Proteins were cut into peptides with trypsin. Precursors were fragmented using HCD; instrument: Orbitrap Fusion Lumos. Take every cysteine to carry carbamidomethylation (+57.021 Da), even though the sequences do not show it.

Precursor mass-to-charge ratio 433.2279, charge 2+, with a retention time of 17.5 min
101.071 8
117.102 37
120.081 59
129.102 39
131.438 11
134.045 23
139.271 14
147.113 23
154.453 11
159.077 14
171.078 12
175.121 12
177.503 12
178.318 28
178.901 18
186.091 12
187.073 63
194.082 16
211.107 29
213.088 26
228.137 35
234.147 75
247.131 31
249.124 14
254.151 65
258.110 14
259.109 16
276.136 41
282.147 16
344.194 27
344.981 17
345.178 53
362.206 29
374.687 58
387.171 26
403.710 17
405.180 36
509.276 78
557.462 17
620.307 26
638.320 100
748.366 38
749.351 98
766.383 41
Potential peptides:
1. VQEFQSK (prob. 0.99)
Precursor mass error: +8.2 ppm
Explained intensity: 65%
Precursor neutral mass: 864.441 Da
Residues the ladder does not order: none
Fragment annotation:
  638.320 y(5)
  749.351 y(6)-NH3
  509.276 y(4)
  234.147 y(2)
  120.081 imm F
  374.687 y(6)-H2O^2
  345.178 y(3)-NH3
  276.136 internal FQ
  766.383 y(6)
  129.102 y(1)-H2O
  748.366 y(6)-H2O
  405.180 internal QEF
  228.137 b(2)
  362.206 y(3)
  211.107 b(2)-NH3
  344.194 y(3)-H2O
  387.171 internal QEF-H2O
  620.307 y(5)-H2O
  147.113 y(1)
  258.110 internal QE
  101.071 imm Q